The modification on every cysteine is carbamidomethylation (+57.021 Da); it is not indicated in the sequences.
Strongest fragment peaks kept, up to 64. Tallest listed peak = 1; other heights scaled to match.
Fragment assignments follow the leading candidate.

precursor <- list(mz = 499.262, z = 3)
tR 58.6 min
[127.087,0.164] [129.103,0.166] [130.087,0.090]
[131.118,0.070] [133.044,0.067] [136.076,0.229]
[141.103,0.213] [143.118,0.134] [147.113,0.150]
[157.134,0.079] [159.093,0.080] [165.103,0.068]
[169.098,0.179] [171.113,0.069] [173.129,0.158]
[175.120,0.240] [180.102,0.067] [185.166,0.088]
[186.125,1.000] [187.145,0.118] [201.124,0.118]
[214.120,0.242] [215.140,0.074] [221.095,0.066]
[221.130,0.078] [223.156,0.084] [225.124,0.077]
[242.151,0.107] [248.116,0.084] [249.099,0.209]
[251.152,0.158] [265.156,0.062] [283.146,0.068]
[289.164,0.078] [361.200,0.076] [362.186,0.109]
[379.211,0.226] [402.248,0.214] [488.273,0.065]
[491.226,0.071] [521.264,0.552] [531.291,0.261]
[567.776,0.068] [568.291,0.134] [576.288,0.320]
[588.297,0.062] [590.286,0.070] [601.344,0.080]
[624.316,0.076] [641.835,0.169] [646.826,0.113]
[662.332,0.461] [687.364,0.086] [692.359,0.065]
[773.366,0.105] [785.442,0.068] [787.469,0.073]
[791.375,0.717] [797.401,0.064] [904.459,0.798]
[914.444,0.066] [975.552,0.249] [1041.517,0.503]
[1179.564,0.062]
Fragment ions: y1 +R (175.120), y2 +N (289.164), y3 +L (402.248), y4 +E (531.291), y5 +M (662.332), y6 +E (791.375), y7 +L (904.459), y8 +H (1041.517), y8++ (521.264), y10++ +IQ (641.835), b2 +NV (214.120), y6-H2O (773.366), y9-H2O++ (576.288), a2 (186.125), internal-HL-CO (223.156), internal-IQ (242.151), internal-HL (251.152), internal-IQH (379.211)
Top candidate: NVIQHLEMELNR - 0.99
Theoretical neutral mass: 1494.7613 Da
Cleavages seen: 9 of 11
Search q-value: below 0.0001
Source protein: Kinesin-like protein (KIF5C, A0A6J2CKN6)
Residues: 358-369
Measured neutral mass: 1494.764 Da
Order not shown by the fragments: N1-V2, I3-Q4

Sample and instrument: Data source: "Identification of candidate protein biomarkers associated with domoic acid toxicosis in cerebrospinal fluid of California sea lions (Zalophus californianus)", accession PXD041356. Biological source: Zalophus californianus. Sample details: material: cerebrospinal fluid; setting: stranded animals in rehabilitation, collected post-mortem. enzyme=trypsin. The instrument in this experiment was Orbitrap Fusion Lumos.